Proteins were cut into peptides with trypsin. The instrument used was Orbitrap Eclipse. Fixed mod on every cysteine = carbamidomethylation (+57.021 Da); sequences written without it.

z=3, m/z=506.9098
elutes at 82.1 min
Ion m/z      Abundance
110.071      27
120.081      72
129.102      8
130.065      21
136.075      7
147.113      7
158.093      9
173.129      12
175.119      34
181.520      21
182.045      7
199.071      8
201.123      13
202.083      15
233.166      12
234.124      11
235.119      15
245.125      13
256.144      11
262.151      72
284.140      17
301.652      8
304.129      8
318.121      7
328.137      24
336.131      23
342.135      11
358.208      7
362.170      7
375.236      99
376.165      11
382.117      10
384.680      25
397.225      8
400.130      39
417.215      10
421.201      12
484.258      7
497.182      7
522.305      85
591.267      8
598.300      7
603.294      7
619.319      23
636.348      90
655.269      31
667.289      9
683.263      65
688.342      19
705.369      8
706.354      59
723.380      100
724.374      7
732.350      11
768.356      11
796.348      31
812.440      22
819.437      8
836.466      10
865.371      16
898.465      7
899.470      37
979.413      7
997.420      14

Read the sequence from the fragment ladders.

The precursor is at m/z 506.9098, its charge is 3+, and its neutral mass is 1517.708 Da.

Series: y; read from: C-terminus; start: water plus a proton (19.018):
y1 175.119: +156.101 = R
y2 262.151: +87.032 = S
y3 375.236: +113.085 = L/I
y4 522.305: +147.069 = F
y5 636.348: +114.043 = N
y6 723.380: +87.032 = S
y7 836.466: +113.086 = L/I
What is left from the last y ion to MH+: 682.25 = an unresolved gap

With a proton (1.007) as the starting point, the b ladder from the N-terminus reads:
b? 400.130: +399.123 = an unresolved gap
b? 497.182: +97.052 = P
b? 683.263: +186.081 = W
b? 796.348: +113.085 = L/I
b? 997.420: +201.072 = maybe N + S; order not shown

Putting the steps together: [gap 399.123]PWLSNFLSR. This is not a full sequence. L is written for L/I.

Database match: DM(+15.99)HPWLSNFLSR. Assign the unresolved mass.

The gap of 399.123 is DM(+15.99)H, calculated 399.121.
The peptide's calculated mass is 1517.709 Da.

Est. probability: 99%
Ions assigned:
110.071,imm H
120.081,imm F
158.093,y1-NH3
173.129,int. LS-CO
175.119,y1
199.071,b2-CH4SO
201.123,int. LS
202.083,int. SN
235.119,int. HP
245.125,y2-NH3
256.144,int. PW-CO
262.151,y2
284.140,int. PW
336.131,b3-CH4SO
342.135,b5++
358.208,y3-NH3
375.236,y3
382.117,b3-H2O
397.225,int. PWL
400.130,b3
421.201,int. HPW
484.258,int. PWLS
497.182,b4
522.305,y4
598.300,int. PWLSN
619.319,y5-NH3
636.348,y5
655.269,a5
683.263,b5
705.369,y6-H2O
706.354,y6-NH3
723.380,y6
732.350,b6-CH4SO
768.356,a6
796.348,b6
819.437,y7-NH3
836.466,y7
865.371,b7-H2O
979.413,b8-H2O
997.420,b8